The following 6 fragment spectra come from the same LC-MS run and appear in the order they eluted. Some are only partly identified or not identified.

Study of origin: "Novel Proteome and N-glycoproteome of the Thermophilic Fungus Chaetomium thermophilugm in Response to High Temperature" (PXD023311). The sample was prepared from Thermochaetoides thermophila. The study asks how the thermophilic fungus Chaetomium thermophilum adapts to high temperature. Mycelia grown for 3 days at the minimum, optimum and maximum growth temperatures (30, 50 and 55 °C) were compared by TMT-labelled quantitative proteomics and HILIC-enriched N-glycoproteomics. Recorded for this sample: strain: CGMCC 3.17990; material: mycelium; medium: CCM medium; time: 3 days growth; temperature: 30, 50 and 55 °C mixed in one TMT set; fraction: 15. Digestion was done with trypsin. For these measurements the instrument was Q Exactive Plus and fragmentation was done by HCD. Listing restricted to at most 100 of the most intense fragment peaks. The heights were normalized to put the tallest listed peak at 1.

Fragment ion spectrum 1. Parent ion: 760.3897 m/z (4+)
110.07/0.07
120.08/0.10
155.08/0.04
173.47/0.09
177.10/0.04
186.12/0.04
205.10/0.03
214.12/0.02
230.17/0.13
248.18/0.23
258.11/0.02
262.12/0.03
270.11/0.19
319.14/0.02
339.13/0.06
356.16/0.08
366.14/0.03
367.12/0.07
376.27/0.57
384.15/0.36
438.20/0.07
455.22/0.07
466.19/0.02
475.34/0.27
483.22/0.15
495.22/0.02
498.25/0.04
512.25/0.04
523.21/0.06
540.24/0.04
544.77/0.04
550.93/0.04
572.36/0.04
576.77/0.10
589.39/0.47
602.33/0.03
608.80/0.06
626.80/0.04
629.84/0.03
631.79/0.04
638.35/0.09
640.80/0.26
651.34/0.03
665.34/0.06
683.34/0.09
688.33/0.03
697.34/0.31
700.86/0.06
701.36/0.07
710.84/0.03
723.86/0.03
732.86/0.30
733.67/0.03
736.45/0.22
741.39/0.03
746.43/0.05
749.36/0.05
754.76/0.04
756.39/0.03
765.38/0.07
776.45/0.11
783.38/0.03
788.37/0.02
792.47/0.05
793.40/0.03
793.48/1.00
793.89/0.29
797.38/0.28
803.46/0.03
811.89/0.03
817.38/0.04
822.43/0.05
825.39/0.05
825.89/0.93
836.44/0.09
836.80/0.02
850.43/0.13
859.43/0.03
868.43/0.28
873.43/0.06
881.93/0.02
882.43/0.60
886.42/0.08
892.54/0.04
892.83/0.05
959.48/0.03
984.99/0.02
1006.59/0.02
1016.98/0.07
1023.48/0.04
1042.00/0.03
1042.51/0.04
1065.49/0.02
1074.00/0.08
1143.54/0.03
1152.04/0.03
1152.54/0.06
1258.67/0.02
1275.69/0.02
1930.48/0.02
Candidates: {"[TMT6plex]-SVE[Carbamidomethyl]M[Oxidation]HHEQLAEGLPGDNVGFNVK[TMT6plex]": "70%", "something unlisted": "30%"}
Ion assignments:
376.27	y1
475.34	y2
589.39	y3
736.45	y4
793.48	y5
892.54	y6
1006.59	y7
1275.69	y10
638.35	y10²⁺
602.33	b3
886.42	b5
1023.48	b6
512.25	b6²⁺
1152.54	b7
576.77	b7²⁺
640.80	b8²⁺
697.34	b9²⁺
732.86	b10²⁺
797.38	b11²⁺
825.89	b12²⁺
550.93	b12³⁺
882.43	b13²⁺
959.48	b15²⁺
1016.98	b16²⁺
1074.00	b17²⁺
1152.04	b19²⁺
817.38	b20³⁺
572.36	y3-NH3
776.45	y5-NH3
1258.67	y10-NH3
629.84	y10-NH3²⁺
822.43	b5-CH4SO
631.79	b8-H2O²⁺
688.33	b9-H2O²⁺
723.86	b10-H2O²⁺
788.37	b11-H2O²⁺
873.43	b13-H2O²⁺
1065.49	b17-NH3²⁺
1143.54	b19-NH3²⁺
155.08	int PG
177.10	int GF-CO
186.12	int NV-CO
205.10	int GF
214.12	int NV
258.11	int EQ
262.12	int FN
270.11	int PGD
319.14	int GFN
384.15	int PGDN
483.22	int PGDNV
540.24	int PGDNVG
110.07	H immonium
120.08	F immonium
230.17	whole tag

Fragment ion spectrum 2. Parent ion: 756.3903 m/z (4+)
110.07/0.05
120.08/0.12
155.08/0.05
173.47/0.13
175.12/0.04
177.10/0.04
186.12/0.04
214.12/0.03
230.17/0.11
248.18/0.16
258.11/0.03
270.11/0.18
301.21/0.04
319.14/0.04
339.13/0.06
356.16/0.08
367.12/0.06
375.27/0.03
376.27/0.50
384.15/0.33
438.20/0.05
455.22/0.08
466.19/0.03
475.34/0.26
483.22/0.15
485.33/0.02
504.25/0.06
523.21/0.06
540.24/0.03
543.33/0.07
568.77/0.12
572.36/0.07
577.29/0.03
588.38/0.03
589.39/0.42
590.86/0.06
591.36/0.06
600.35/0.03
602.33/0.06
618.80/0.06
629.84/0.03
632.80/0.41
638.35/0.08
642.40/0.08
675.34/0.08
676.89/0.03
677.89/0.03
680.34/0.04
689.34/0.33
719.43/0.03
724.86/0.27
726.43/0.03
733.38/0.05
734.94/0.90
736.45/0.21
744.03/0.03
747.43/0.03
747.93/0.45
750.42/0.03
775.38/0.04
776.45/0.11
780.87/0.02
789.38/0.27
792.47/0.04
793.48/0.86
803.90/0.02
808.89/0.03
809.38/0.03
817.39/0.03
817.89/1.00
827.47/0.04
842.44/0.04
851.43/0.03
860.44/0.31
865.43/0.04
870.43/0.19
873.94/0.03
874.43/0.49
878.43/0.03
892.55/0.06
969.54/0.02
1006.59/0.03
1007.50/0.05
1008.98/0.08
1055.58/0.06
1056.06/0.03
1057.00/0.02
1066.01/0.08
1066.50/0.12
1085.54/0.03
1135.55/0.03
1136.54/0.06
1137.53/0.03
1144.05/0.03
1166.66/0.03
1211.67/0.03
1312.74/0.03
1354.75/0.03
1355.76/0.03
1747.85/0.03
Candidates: {"[TMT6plex]-SVE[Carbamidomethyl]MHHEQLAEGLPGDNVGFNVK[TMT6plex]": "70%", "something unlisted": "30%"}
Ion assignments:
376.27	y1
475.34	y2
589.39	y3
736.45	y4
793.48	y5
892.55	y6
1006.59	y7
638.35	y10²⁺
602.33	b3
733.38	b4
870.43	b5
1007.50	b6
504.25	b6²⁺
1136.54	b7
568.77	b7²⁺
632.80	b8²⁺
689.34	b9²⁺
724.86	b10²⁺
789.38	b11²⁺
817.89	b12²⁺
1747.85	b13
874.43	b13²⁺
1008.98	b16²⁺
1066.01	b17²⁺
744.03	b18³⁺
1144.05	b19²⁺
572.36	y3-NH3
719.43	y4-NH3
776.45	y5-NH3
629.84	y10-NH3²⁺
680.34	b9-H2O²⁺
780.87	b11-NH3²⁺
808.89	b12-H2O²⁺
809.38	b12-NH3²⁺
865.43	b13-H2O²⁺
1057.00	b17-H2O²⁺
1135.55	b19-NH3²⁺
842.44	a5
155.08	int PG
186.12	int NV-CO
214.12	int NV
258.11	int EQ
270.11	int PGD
319.14	int GFN
384.15	int PGDN
483.22	int PGDNV
540.24	int PGDNVG
110.07	H immonium
120.08	F immonium
230.17	whole tag
1066.50	b17²⁺+i

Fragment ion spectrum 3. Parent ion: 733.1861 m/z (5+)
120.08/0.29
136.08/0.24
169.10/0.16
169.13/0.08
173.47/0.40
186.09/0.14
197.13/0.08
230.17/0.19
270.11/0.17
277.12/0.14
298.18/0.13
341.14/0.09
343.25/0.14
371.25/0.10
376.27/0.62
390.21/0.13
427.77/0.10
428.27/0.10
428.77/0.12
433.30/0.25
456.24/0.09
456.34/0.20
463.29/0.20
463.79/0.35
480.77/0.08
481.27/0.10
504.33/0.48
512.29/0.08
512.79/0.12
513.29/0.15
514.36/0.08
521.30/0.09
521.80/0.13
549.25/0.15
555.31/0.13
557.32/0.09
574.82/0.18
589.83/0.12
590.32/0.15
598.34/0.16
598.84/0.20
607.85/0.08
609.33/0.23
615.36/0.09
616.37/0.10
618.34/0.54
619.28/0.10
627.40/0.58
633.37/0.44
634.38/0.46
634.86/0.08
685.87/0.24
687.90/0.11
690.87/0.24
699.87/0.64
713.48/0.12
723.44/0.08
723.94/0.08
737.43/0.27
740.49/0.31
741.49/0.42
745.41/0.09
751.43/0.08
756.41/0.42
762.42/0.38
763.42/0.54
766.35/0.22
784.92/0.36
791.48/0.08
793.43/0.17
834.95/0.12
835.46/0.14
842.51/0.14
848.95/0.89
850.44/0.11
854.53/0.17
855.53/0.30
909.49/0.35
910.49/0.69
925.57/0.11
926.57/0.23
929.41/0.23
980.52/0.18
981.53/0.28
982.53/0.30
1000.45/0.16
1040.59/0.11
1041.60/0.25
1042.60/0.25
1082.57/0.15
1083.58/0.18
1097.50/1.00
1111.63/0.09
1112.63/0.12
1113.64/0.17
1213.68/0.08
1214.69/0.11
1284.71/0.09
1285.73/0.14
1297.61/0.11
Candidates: {"[TMT6plex]-MK[TMT6plex]ETAESYLGQPVTSAVITVPAYFNDSQR with an M+1 precursor": "90%"}
Chemical formula: C157[13C]8H260N38[15N]2O51S; Explained intensity: 31%; Bonds covered: 13 of 28; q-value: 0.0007
Ion assignments:
390.21	y3
619.28	y5
766.35	y6
929.41	y7
1000.45	y8
1097.50	y9
549.25	y9²⁺
1297.61	y11
574.82	b6²⁺
618.34	b7²⁺
699.87	b8²⁺
756.41	b9²⁺
784.92	b10²⁺
848.95	b11²⁺
609.33	b7-H2O²⁺
690.87	b8-H2O²⁺
298.18	int PVT
456.24	int PVTSA
555.31	int PVTSAV
120.08	F immonium
136.08	Y immonium
230.17	whole tag

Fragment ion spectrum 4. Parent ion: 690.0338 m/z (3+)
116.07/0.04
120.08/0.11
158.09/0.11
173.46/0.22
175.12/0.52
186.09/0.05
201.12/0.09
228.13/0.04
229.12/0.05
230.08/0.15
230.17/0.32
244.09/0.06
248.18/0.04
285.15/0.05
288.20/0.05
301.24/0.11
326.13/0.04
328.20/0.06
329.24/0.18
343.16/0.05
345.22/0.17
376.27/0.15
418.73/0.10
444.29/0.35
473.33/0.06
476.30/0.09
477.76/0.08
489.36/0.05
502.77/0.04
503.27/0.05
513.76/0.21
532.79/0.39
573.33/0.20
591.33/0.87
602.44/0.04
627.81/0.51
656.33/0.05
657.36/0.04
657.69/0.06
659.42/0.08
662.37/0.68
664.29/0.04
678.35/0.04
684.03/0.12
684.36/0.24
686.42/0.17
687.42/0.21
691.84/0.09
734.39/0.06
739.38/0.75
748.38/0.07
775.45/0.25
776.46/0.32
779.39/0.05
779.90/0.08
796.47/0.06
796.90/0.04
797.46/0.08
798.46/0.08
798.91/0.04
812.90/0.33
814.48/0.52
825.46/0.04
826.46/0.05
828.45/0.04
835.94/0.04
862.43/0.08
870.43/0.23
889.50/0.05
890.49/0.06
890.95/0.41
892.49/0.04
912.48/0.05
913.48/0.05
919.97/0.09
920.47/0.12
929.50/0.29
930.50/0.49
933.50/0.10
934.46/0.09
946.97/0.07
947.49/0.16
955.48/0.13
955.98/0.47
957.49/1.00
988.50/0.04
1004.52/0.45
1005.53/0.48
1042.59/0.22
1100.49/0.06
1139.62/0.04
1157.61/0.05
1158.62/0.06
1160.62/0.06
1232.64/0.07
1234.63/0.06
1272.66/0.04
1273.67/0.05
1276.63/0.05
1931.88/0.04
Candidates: {"[TMT6plex]-VFDALNDIDQLEVGIR with a sodium ion in place of a proton (+21.982 Da) (unlocalised)": "90%"}
Ion assignments:
175.12	y1
288.20	y2
345.22	y3
444.29	y4
573.33	y5
686.42	y6
814.48	y7
532.79	y9²⁺
739.38	y13²⁺
796.90	y14²⁺
870.43	y15²⁺
329.24	b1
476.30	b2
591.33	b3
662.37	b4
775.45	b5
889.50	b6
1004.52	b7
158.09	y1-NH3
328.20	y3-NH3
796.47	y7-H2O
934.46	y8-NH3
301.24	a1
684.03	prec-H2O³⁺
684.36	prec-NH3³⁺
201.12	int DI-CO
228.13	int LN
229.12	int DI
230.08	int ND
343.16	int LND
120.08	F immonium
230.17	whole tag
890.49	b6+i
1005.53	b7+i

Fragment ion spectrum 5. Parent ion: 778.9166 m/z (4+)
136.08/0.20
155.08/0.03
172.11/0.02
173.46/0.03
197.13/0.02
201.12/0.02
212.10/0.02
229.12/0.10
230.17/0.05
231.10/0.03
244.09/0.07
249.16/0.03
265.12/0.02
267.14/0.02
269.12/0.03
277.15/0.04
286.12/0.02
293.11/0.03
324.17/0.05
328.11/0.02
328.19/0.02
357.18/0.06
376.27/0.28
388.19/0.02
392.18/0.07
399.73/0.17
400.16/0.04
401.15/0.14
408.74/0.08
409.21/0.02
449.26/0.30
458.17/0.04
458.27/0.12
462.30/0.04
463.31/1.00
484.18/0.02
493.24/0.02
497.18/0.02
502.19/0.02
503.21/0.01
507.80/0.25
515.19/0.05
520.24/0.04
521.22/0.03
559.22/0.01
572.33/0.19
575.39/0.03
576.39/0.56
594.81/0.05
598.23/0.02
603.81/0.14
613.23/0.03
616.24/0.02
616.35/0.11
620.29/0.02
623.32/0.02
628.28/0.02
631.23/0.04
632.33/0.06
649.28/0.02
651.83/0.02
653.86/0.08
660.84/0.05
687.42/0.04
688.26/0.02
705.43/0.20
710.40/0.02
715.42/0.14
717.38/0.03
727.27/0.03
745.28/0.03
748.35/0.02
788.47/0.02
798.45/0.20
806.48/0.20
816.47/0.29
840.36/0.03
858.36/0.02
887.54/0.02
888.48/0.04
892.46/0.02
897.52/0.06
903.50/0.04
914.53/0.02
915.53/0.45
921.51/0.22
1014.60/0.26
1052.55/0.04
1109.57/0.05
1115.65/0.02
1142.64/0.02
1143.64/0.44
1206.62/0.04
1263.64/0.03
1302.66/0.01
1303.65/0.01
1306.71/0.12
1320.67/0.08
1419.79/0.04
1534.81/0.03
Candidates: {"[TMT6plex]-LGSEVTVVEYLDQIGGP[Oxidation]GMDTEISK[TMT6plex] with an M+1 precursor": "70%", "[TMT6plex]-LGSEVTVVEYLDQIGGPGM[Oxidation]DTEISK[TMT6plex] with an M+1 precursor": "15%"}
Same sequence; the site is what is uncertain.
Ion assignments, assuming the first:
376.27	y1
463.31	y2
576.39	y3
705.43	y4
806.48	y5
921.51	y6
1052.55	y7
1109.57	y8
616.35	b4
715.42	b5
816.47	b6
915.53	b7
1014.60	b8
1143.64	b9
1306.71	b10
1419.79	b11
1534.81	b12
687.42	y4-H2O
788.47	y5-H2O
903.50	y6-H2O
798.45	b6-H2O
897.52	b7-H2O
887.54	a7
1115.65	a9
201.12	int VT
229.12	int EV
231.10	int TE
244.09	int DQ
249.16	int YL-CO
265.12	int EY-CO
277.15	int YL
293.11	int EY
328.19	int VVE
357.18	int LDQ
392.18	int VEY
520.24	int YLDQ
521.22	int EYLD
136.08	Y immonium
230.17	whole tag

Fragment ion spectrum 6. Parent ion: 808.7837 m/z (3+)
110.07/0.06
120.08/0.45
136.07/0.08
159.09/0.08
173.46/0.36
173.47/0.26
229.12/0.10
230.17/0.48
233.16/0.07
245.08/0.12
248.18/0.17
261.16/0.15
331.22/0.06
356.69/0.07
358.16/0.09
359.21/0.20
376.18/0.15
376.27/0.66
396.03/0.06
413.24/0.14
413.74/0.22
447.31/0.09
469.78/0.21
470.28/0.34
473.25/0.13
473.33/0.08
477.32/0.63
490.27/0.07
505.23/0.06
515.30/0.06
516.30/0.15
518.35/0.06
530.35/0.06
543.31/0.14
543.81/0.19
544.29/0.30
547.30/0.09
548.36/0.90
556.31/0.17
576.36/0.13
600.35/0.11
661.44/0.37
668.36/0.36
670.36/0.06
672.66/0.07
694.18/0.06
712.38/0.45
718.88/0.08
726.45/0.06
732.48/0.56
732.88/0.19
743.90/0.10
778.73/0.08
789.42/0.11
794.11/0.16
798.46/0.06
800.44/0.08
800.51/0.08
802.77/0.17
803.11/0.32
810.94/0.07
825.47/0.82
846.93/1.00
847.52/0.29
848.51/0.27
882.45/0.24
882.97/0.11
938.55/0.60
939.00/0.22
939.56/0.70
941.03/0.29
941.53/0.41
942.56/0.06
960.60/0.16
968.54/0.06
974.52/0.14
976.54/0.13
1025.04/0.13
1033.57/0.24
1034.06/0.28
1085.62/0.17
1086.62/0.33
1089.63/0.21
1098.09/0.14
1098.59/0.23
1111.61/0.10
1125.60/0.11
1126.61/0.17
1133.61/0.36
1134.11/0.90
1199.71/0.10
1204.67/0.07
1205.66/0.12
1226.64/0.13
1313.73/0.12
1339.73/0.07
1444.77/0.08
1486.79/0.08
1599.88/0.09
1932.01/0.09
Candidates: {"[TMT6plex]-ENAPAIIFIDEIDAIATK[TMT6plex] with a sodium ion in place of a proton (+21.982 Da) (unlocalised)": "90%"}
Ion assignments:
376.27	y1
477.32	y2
548.36	y3
661.44	y4
732.48	y5
960.60	y7
1111.61	y8
556.31	y8²⁺
1226.64	y9
1339.73	y10
670.36	y10²⁺
1486.79	y11
743.90	y11²⁺
1599.88	y12
800.44	y12²⁺
941.03	y15²⁺
976.54	y16²⁺
1033.57	y17²⁺
359.21	b1
473.25	b2
544.29	b3
712.38	b5
825.47	b6
938.55	b7
1085.62	b8
1313.73	b10
530.35	y3-H2O
547.30	y8-H2O²⁺
331.22	a1
516.30	a3
802.77	prec-H2O³⁺
803.11	prec-NH3³⁺
229.12	int ID
233.16	int IF-CO
261.16	int IF
376.18	int FID
413.24	int IDAI
120.08	F immonium
230.17	whole tag
939.56	b7+i
941.53	y15²⁺+i